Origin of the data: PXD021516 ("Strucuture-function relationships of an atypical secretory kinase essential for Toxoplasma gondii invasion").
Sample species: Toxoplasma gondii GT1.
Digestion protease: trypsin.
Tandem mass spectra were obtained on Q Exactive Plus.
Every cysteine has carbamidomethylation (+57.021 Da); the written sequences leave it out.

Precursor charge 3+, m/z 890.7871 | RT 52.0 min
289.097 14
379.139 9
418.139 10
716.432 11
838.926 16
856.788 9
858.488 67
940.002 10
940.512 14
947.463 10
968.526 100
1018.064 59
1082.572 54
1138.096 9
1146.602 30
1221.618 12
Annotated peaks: 858.49 (y16^2), 940.00 (y17^2 +Y), 968.53 (y18^2 +G), 1018.06 (y19^2 +V), 1082.57 (y20^2 +E), 1146.60 (y21^2 +Q), 379.14 (b3 +AFC), 1138.10 (y21-17^2), 418.14 (internal CQE), 940.51 (y17^2+i)
Sequence: AFCQEVGYPVLVRPSYVLSGAAMR (prob. 90%)
Modifications: only the fixed ones | Calculated monoisotopic mass: 2669.3458 Da | Precursor mass error: -2.4 ppm | Bonds covered: 6 of 23 | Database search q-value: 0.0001 | Protein: Carbamoylphosphate synthetase (TGGT1_215260, S7UPU1) | Location: 1270-1293 | Organism: Toxoplasma gondii | Neutral mass: 2669.339 Da | Residues whose order the peaks leave open: A1-C3, P9-R24